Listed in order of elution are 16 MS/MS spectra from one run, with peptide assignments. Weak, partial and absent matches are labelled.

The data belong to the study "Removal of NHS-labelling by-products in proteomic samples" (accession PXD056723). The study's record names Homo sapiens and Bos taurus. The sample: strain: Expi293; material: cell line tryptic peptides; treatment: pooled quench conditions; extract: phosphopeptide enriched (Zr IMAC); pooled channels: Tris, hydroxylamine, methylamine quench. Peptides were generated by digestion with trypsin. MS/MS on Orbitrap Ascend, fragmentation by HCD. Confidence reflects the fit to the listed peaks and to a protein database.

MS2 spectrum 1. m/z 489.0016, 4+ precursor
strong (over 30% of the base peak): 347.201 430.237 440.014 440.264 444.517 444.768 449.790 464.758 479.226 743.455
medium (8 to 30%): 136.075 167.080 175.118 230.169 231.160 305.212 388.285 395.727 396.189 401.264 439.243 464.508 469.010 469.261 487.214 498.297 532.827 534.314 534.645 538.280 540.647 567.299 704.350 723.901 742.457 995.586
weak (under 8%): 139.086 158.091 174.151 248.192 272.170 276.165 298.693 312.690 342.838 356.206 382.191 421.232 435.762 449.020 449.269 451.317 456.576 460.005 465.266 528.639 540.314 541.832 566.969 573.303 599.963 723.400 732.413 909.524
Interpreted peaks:
  175.118 y1
  401.264 y4²⁺
  449.790 y5²⁺
  231.160 b1²⁺
  312.690 b2²⁺
  396.189 b3²⁺
  158.091 y1-NH3
  532.827 y7-H3PO4²⁺
  573.303 y7-NH3²⁺
  347.201 b3-H3PO4²⁺
  395.727 b4-H3PO4²⁺
  479.226 b5-H3PO4²⁺
  464.508 prec-H3PO4⁴⁺
  136.075 imm Y
  305.212 tag ion
  464.758 prec-H3PO4⁴⁺ 13C
Sequence: (tmtpro)-RYS(ph)PS(ph)PPPK(tmtpro)R, probability 99%

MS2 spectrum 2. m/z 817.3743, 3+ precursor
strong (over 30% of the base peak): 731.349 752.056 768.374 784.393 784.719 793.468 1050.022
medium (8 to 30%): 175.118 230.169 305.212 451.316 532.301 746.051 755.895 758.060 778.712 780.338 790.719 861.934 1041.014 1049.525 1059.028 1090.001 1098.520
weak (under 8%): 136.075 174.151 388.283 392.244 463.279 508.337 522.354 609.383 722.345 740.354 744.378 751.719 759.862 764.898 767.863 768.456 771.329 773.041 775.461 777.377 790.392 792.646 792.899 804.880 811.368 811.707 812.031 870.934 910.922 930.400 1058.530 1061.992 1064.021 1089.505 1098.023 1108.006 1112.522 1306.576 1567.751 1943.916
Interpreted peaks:
  451.316 y1
  522.354 y2
  609.383 y3
  793.468 y5
  804.880 y11²⁺
  910.922 y13²⁺
  392.244 b1
  463.279 b2
  775.461 y5-H2O
  755.895 y11-H3PO4²⁺
  861.934 y13-H3PO4²⁺
  532.301 b3-H3PO4
  744.378 b5-H3PO4
  780.338 b11-H3PO4²⁺
  784.719 prec-H3PO4³⁺
  811.368 prec-H2O³⁺
  136.075 imm Y
  305.212 tag ion
  811.707 prec-H2O³⁺ 13C
Sequence: (tmtpro)-SAS(ph)PDYNRTNS(ph)PSSAK(tmtpro), probability 95%

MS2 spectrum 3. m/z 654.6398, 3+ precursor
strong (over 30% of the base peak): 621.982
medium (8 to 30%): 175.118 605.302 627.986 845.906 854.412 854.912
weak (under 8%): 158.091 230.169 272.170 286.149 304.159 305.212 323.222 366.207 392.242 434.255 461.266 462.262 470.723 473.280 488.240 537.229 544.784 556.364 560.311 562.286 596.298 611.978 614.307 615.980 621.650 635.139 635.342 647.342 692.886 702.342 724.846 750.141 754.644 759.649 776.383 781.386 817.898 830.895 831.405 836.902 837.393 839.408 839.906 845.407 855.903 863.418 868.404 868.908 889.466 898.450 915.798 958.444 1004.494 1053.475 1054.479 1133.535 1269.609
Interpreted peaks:
  175.118 y1
  473.280 y4
  560.311 y5
  647.342 y6
  776.383 y7
  889.466 y8
  1004.494 y9
  1133.535 y10
  702.342 y13²⁺
  392.242 b1
  537.229 b7²⁺
  158.091 y1-NH3
  286.149 y2-NH3
  461.266 b2-H3PO4
  366.207 b5-H3PO4²⁺
  488.240 b7-H3PO4²⁺
  544.784 b8-H3PO4²⁺
  724.846 b12-H3PO4²⁺
  781.386 b13-H3PO4²⁺
  621.982 prec-H3PO4³⁺
  305.212 tag ion
Sequence: (tmtpro)-SS(ph)GGREDLESSGLQR, probability 90%; else (tmtpro)-S(ph)SGGREDLESSGLQR, probability 10%
Localization is not certain.

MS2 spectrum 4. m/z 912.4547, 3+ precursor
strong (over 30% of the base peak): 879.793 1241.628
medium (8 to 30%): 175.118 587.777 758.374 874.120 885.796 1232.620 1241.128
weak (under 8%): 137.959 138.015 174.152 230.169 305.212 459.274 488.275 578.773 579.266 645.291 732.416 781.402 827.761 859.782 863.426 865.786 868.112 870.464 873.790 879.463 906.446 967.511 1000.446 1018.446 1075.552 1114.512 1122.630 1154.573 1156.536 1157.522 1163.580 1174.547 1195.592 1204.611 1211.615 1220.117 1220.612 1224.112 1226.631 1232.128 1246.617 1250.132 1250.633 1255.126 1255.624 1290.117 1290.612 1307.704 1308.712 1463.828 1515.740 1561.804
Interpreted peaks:
  175.118 y1
  459.274 y3
  1174.547 y9
  587.777 y9²⁺
  645.291 y10²⁺
  1515.740 y12
  758.374 y12²⁺
  1075.552 y15²⁺
  1220.612 b6
  1561.804 b9
  781.402 b9²⁺
  1156.536 y9-H2O
  1157.522 y9-NH3
  578.773 y9-H2O²⁺
  579.266 y9-NH3²⁺
  488.275 b3-H3PO4
  1122.630 b6-H3PO4
  1463.828 b9-H3PO4
  732.416 b9-H3PO4²⁺
  1232.128 b17-H3PO4²⁺
  879.793 prec-H3PO4³⁺
  906.446 prec-H2O³⁺
  305.212 tag ion
  1232.620 b17-H3PO4²⁺ 13C
Sequence: (tmtpro)-GGS(ph)SK(tmtpro)DLLDNQSQEEQRR, probability 85%

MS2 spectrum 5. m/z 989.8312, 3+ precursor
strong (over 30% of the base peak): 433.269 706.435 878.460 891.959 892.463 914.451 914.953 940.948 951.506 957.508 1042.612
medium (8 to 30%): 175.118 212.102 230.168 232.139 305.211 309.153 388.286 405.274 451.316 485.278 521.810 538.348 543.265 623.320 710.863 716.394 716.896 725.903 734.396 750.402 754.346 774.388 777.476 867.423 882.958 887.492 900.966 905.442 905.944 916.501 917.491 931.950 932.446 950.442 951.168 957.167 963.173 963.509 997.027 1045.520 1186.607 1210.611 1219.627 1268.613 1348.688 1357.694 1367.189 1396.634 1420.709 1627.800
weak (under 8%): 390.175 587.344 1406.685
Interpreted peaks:
  451.316 y1
  538.348 y2
  706.435 y4
  777.476 y5
  1042.612 y8
  521.810 y8²⁺
  774.388 y13²⁺
  1045.520 y18²⁺
  433.269 b1
  587.344 b3
  750.402 b4
  878.460 b5
  1186.607 b8
  1420.709 b10
  710.863 b10²⁺
  957.508 b6-H2O
  914.451 b15-H3PO4²⁺
  405.274 a1
  957.167 prec-H3PO4³⁺
  212.102 int(PN)
  309.153 int(PPN)
  543.265 int(PPNPH)
  305.211 tag ion
  914.953 b15-H3PO4²⁺ 13C
Sequence: (tmtpro)-QPGYQPPNPHPGPSS(ph)PPAAPASK(tmtpro), probability 70%; else (tmtpro)-QPGYQPPNPHPGPS(ph)SPPAAPASK(tmtpro), probability 25%
Localization is not certain.

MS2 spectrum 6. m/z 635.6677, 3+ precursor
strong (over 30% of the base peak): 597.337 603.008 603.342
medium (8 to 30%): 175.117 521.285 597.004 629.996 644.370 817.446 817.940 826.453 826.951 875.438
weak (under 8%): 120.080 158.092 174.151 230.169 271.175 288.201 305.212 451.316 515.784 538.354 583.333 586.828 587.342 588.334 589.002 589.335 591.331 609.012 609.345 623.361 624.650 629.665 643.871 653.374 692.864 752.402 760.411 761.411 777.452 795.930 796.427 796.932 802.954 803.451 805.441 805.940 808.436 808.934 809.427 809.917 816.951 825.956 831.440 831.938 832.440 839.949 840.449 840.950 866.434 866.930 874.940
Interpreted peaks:
  175.117 y1
  288.201 y2
  777.452 y7
  692.864 y11²⁺
  521.285 b2
  158.092 y1-NH3
  271.175 y2-NH3
  643.871 y11-H3PO4²⁺
  515.784 b6-H3PO4²⁺
  760.411 b11-H3PO4²⁺
  816.951 b12-H3PO4²⁺
  603.008 prec-H3PO4³⁺
  629.665 prec-H2O³⁺
  629.996 prec-NH3³⁺
  120.080 imm F
  305.212 tag ion
  603.342 prec-H3PO4³⁺ 13C
  644.370 y11-H3PO4²⁺ 13C
Sequence: (tmtpro)-TDRRQS(ph)FASLALR, probability 90%

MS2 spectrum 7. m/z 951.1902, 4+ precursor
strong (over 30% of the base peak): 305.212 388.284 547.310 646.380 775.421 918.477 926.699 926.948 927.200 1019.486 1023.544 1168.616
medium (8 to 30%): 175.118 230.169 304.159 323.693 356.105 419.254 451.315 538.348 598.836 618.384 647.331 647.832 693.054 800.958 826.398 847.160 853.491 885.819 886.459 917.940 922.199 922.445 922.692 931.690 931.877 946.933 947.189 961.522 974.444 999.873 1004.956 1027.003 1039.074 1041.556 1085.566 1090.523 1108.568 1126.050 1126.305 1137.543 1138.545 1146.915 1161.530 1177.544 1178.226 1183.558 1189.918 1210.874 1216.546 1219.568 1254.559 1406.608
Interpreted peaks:
  175.118 y1
  304.159 y2
  647.331 y8²⁺
  826.398 y11²⁺
  1004.956 y14²⁺
  1161.530 y17²⁺
  1254.559 y18²⁺
  647.832 b6²⁺
  598.836 b6-H3PO4²⁺
  1027.003 b13-H3PO4²⁺
  926.699 prec-H3PO4⁴⁺
  946.933 prec-NH3⁴⁺
  305.212 tag ion
  926.948 prec-H3PO4⁴⁺ 13C
  927.200 prec-H3PO4⁴⁺ 13C2
  947.189 prec-NH3⁴⁺ 13C
Sequence: (tmtpro)-K(tmtpro)SS(ph)TSDWPTDNQDGWDGK(tmtpro)QENEER, probability 30%; else (tmtpro)-K(tmtpro)S(ph)STSDWPTDNQDGWDGK(tmtpro)QENEER, probability 30%; else (tmtpro)-K(tmtpro)SSTS(ph)DWPTDNQDGWDGK(tmtpro)QENEER, probability 20%; else (tmtpro)-K(tmtpro)SST(ph)SDWPTDNQDGWDGK(tmtpro)QENEER, probability 10%
Localization is not certain.

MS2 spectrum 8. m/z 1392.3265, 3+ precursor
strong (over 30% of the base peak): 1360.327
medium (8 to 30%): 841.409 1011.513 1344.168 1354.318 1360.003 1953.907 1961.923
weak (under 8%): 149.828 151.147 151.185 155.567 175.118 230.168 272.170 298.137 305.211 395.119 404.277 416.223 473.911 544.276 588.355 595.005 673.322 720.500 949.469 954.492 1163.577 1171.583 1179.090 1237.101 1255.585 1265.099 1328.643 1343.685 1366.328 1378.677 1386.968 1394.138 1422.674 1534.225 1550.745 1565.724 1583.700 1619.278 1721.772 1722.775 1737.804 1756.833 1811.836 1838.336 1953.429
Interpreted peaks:
  175.118 y1
  272.170 y2
  416.223 y4
  544.276 y5
  673.322 y6
  841.409 y8
  954.492 y9
  1011.513 y10
  404.277 b1
  949.469 b6
  1721.772 b12
  1171.583 b15²⁺
  1328.643 b18²⁺
  298.137 int(PAE)
  305.211 tag ion
  1722.775 b12 13C
Sequence: (tmtpro)-VSEEAESQQQWDTSK(tmtpro)GEQVS(ph)QNGLPAEQGSPR, probability 80%; else (tmtpro)-VSEEAESQQQWDTS(ph)K(tmtpro)GEQVSQNGLPAEQGSPR, probability 5%
Localization is not certain.

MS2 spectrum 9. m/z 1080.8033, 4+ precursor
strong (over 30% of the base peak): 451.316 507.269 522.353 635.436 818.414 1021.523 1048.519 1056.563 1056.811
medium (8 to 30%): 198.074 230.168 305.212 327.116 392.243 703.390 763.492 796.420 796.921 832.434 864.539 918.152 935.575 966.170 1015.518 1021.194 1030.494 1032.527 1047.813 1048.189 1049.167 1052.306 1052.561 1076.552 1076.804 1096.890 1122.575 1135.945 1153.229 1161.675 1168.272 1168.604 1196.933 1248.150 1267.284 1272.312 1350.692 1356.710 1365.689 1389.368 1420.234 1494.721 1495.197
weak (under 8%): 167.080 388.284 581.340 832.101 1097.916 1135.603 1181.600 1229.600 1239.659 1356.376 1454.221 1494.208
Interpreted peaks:
  451.316 y1
  522.353 y2
  635.436 y3
  763.492 y4
  864.539 y5
  935.575 y6
  1161.675 y8
  581.340 y8²⁺
  1168.272 y24³⁺
  392.243 b1
  507.269 b2
  703.390 b4
  818.414 b5
  1030.494 b7
  796.420 b9²⁺
  832.101 b14³⁺
  1076.552 prec-NH3⁴⁺
  305.212 tag ion
  796.921 b9²⁺ 13C
  1076.804 prec-NH3⁴⁺ 13C
  1168.604 y24³⁺ 13C
Sequence: (tmtpro)-SDPVDPDK(tmtpro)EPEK(tmtpro)EDVSASGPS(ph)PEATQLAK(tmtpro), probability 65%; else (tmtpro)-SDPVDPDK(tmtpro)EPEK(tmtpro)EDVS(ph)ASGPSPEATQLAK(tmtpro), probability 20%; else (tmtpro)-SDPVDPDK(tmtpro)EPEK(tmtpro)EDVSAS(ph)GPSPEATQLAK(tmtpro), probability 15%
Localization is not certain.

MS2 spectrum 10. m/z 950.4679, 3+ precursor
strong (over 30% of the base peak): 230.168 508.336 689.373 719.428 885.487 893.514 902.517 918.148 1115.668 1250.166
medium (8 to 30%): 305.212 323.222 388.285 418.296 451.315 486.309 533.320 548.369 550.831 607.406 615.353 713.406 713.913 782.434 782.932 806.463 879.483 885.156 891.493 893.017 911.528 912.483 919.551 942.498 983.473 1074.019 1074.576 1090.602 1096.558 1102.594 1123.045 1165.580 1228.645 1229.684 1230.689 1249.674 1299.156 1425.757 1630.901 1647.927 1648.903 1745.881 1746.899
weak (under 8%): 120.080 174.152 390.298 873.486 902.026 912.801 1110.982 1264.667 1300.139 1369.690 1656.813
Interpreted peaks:
  451.315 y1
  508.336 y2
  607.406 y3
  1090.602 y8
  486.309 b3²⁺
  550.831 b4²⁺
  1229.684 b5
  615.353 b5²⁺
  713.406 b7²⁺
  120.080 imm F
  305.212 tag ion
  1230.689 b5 13C
Sequence: (tmtpro)-FSK(tmtpro)EEPVS(ph)S(ph)GPEEAVGK(tmtpro), probability 90%

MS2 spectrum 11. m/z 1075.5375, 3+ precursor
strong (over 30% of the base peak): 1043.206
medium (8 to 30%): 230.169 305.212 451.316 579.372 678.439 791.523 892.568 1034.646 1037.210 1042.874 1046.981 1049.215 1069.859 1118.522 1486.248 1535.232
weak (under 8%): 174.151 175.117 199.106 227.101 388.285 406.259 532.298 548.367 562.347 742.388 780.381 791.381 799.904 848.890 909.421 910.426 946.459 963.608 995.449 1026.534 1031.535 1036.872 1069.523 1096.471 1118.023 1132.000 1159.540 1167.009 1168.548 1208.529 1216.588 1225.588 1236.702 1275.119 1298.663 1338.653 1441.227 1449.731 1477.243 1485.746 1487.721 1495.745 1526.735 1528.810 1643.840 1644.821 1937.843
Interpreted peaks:
  451.316 y1
  579.372 y2
  678.439 y3
  791.523 y4
  892.568 y5
  963.608 y6
  1034.646 y7
  1236.702 y9
  1528.810 y11
  1643.840 y12
  406.259 b1
  791.381 b9²⁺
  848.890 b10²⁺
  1167.009 b16²⁺
  562.347 y2-NH3
  532.298 b3-H3PO4
  742.388 b9-H3PO4²⁺
  799.904 b10-H3PO4²⁺
  1046.981 b14-H3PO4²⁺
  1118.023 b16-H3PO4²⁺
  1168.548 b17-H3PO4²⁺
  1208.529 b17-H2O²⁺
  1338.653 b20-H3PO4²⁺
  1042.874 prec-H3PO4³⁺
  1069.523 prec-H2O³⁺
  1069.859 prec-NH3³⁺
  305.212 tag ion
  1043.206 prec-H3PO4³⁺ 13C
  1118.522 b16-H3PO4²⁺ 13C
Sequence: (tmtpro)-TGS(ph)TSSK(tmtpro)EDDYESDAATIVQK(tmtpro), probability 70%; else (tmtpro)-TGSTS(ph)SK(tmtpro)EDDYESDAATIVQK(tmtpro), probability 15%; else (tmtpro)-TGSTSS(ph)K(tmtpro)EDDYESDAATIVQK(tmtpro), probability 5%; else (tmtpro)-TGST(ph)SSK(tmtpro)EDDYESDAATIVQK(tmtpro), probability 5%
Localization is not certain.

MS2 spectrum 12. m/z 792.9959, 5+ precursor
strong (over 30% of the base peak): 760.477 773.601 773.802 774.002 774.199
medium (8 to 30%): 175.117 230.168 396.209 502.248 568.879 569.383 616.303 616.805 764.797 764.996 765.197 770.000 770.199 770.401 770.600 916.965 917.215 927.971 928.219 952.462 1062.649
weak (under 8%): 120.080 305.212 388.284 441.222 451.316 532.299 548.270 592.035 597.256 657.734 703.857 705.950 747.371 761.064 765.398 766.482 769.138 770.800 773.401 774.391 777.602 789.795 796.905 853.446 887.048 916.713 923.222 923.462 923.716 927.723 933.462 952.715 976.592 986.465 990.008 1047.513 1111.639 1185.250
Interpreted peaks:
  175.117 y1
  396.209 y6²⁺
  502.248 y8²⁺
  616.303 y10²⁺
  887.048 b11²⁺
  657.734 b13³⁺
  774.391 y6-NH3
  986.465 y8-NH3
  705.950 b8-NH3²⁺
  773.401 prec-H3PO4⁵⁺
  120.080 imm F
  305.212 tag ion
  616.805 y10²⁺ 13C
Sequence: (tmtpro)-K(tmtpro)LGPGRPLPTFPTSEC(cam)TS(ph)DVEPDTREMVR, probability 25%; else (tmtpro)-K(tmtpro)LGPGRPLPTFPTS(ph)EC(cam)TSDVEPDTREMVR, probability 20%; else (tmtpro)-K(tmtpro)LGPGRPLPTFPTSEC(cam)T(ph)SDVEPDTREMVR, probability 5%; else (tmtpro)-K(tmtpro)LGPGRPLPTFPT(ph)SEC(cam)TSDVEPDTREMVR, probability 5%
Localization is not certain.

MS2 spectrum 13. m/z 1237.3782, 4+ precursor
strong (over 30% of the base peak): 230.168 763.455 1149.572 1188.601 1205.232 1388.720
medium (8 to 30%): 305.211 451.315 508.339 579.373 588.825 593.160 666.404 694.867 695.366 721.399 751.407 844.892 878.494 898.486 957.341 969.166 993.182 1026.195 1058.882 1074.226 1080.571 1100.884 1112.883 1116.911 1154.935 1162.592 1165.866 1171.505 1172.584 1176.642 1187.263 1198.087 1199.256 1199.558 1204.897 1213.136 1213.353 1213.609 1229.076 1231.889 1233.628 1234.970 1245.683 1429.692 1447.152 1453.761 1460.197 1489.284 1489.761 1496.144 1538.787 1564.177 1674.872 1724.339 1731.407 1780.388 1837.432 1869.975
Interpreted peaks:
  451.315 y1
  508.339 y2
  579.373 y3
  666.404 y4
  763.455 y5
  1176.642 y9
  588.825 y9²⁺
  1388.720 y11
  694.867 y11²⁺
  751.407 y12²⁺
  305.211 tag ion
Sequence: (tmtpro)-K(tmtpro)YTLENK(tmtpro)EEGS(ph)LSDTEADAVSGQLPDPTTNPSAGK(tmtpro), probability 10%; else (tmtpro)-K(tmtpro)YTLENK(tmtpro)EEGSLS(ph)DTEADAVSGQLPDPTTNPSAGK(tmtpro), probability 10%; else (tmtpro)-K(tmtpro)Y(ph)TLENK(tmtpro)EEGSLSDTEADAVSGQLPDPTTNPSAGK(tmtpro), probability 10%; else (tmtpro)-K(tmtpro)YTLENK(tmtpro)EEGSLSDTEADAVS(ph)GQLPDPTTNPSAGK(tmtpro), probability 10%
Localization is not certain.

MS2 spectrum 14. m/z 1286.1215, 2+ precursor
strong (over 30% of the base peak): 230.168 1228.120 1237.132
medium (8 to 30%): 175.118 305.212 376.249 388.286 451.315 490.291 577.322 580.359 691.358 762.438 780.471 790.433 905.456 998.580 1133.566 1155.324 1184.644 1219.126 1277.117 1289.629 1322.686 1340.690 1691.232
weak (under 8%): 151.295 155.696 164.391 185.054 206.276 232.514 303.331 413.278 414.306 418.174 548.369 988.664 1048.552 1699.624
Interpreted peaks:
  451.315 y1
  580.359 y2
  780.471 y4
  998.580 y6
  1184.644 y8
  376.249 b1
  490.291 b2
  577.322 b3
  691.358 b5
  790.433 b6
  905.456 b7
  1133.566 b9
  1340.690 y10-H3PO4
  1289.629 b11-H3PO4
  762.438 a6
  1237.132 prec-H3PO4²⁺
  1277.117 prec-H2O²⁺
  305.212 tag ion
Sequence: (tmtpro)-ANSGGVDLDSS(ph)GEFASIEK(tmtpro), probability 60%; else (tmtpro)-ANSGGVDLDS(ph)SGEFASIEK(tmtpro), probability 40%
Localization is not certain.

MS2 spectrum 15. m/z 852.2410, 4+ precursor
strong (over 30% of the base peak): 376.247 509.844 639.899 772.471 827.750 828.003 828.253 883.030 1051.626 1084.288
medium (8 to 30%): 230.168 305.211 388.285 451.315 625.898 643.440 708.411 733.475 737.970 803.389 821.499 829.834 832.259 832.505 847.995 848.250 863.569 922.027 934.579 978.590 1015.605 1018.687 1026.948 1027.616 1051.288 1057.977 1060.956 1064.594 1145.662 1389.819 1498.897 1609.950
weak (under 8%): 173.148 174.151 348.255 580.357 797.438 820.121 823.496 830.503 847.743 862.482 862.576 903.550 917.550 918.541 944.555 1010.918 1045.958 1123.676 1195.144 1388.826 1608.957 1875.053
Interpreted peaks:
  451.315 y1
  580.357 y2
  708.411 y3
  821.499 y4
  934.579 y5
  733.475 y7²⁺
  883.030 y10²⁺
  1064.594 y13²⁺
  1010.918 y18³⁺
  376.247 b1
  1018.687 b4
  509.844 b4²⁺
  639.899 b6²⁺
  917.550 y5-NH3
  1015.605 y13-H3PO4²⁺
  1145.662 y15-H3PO4²⁺
  772.471 b9-H3PO4²⁺
  922.027 b12-H3PO4²⁺
  348.255 a1
  827.750 prec-H3PO4⁴⁺
  847.743 prec-H2O⁴⁺
  847.995 prec-NH3⁴⁺
  643.440 int(PLK(tmtpro))
  903.550 int(PLK(tmtpro)PY)
  305.211 tag ion
  828.003 prec-H3PO4⁴⁺ 13C
  828.253 prec-H3PO4⁴⁺ 13C2
  848.250 prec-NH3⁴⁺ 13C
Sequence: (tmtpro)-APLK(tmtpro)PYPVS(ph)PSDK(tmtpro)VLIQEK(tmtpro), probability 99%

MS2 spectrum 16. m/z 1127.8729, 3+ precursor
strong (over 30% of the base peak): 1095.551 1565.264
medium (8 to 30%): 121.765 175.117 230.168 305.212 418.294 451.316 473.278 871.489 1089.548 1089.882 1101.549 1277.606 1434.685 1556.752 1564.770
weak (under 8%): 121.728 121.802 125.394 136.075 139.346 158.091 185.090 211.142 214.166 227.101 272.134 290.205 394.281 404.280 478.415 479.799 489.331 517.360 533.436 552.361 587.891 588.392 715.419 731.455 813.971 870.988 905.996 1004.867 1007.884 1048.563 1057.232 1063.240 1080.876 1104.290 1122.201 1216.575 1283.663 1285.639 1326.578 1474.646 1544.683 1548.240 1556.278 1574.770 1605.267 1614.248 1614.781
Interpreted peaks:
  175.117 y1
  473.278 y4
  1216.575 y10
  1474.646 y12
  418.294 b1
  489.331 b2
  731.455 b4
  479.799 b6²⁺
  870.988 b13²⁺
  158.091 y1-NH3
  272.134 y2-NH3
  1122.201 prec-NH3³⁺
  305.212 tag ion
  871.489 b13²⁺ 13C
Sequence: (tmtpro)-IALEARPLLSQEDS(ph)EEEENELEAINR, probability 85%